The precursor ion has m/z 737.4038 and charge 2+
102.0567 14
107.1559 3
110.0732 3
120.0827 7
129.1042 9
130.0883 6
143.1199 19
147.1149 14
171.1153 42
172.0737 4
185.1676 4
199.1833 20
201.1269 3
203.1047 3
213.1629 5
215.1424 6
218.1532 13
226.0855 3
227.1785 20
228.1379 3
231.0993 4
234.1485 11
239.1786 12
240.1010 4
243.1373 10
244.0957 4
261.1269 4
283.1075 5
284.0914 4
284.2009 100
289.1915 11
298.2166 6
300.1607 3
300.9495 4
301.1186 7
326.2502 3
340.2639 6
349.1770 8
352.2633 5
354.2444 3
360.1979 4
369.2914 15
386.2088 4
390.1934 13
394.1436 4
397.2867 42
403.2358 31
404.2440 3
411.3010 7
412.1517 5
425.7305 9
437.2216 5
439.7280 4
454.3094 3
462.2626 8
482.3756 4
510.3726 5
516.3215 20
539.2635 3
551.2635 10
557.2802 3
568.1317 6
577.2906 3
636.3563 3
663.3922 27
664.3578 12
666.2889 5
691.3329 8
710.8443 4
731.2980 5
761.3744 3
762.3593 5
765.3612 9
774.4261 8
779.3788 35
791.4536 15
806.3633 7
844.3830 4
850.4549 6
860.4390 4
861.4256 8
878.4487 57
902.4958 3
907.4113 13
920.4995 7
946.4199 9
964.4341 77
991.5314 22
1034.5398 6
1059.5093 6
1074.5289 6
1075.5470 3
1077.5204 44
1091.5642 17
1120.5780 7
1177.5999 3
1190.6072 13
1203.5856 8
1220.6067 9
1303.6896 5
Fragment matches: 147.11 (y1+), 234.15 (y2+), 349.18 (y3+), 462.26 (y4+), 577.29 (y5+), 691.33 (y6+), 806.36 (y7+), 907.41 (y8+), 964.43 (y9+), 1077.52 (y10+), 539.26 (y10++), 1190.61 (y11+), 1303.69 (y12+), 171.12 (b2+), 284.20 (b3+), 397.29 (b4+), 510.37 (b5+), 129.10 (y1-H2O+), 130.09 (y1-NH3+), 946.42 (y9-H2O+), 1059.51 (y10-H2O+), 143.12 (a2+), 369.29 (a4+), 482.38 (a5+), 326.25 (int(VLL)), 340.26 (int(LLL))
Top candidate: AVLLLGTDNDLDSK
Match confidence: 0.99
Calculated mass: 1472.7722 Da
Bonds covered: 12 of 13
Observed mass: 1472.793 Da
Peptide ends: one end was not made by the enzyme
Residues whose order the peaks leave open: A1-V2

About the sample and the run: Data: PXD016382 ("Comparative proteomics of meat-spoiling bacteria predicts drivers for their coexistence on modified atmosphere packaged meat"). Sample details: material: bacterial cells; medium: meat simulation medium; time: exponential growth phase. Peptides were produced with trypsin as the protease. Spectra were acquired by HCD fragmentation; the instrument was Q Exactive HF-X.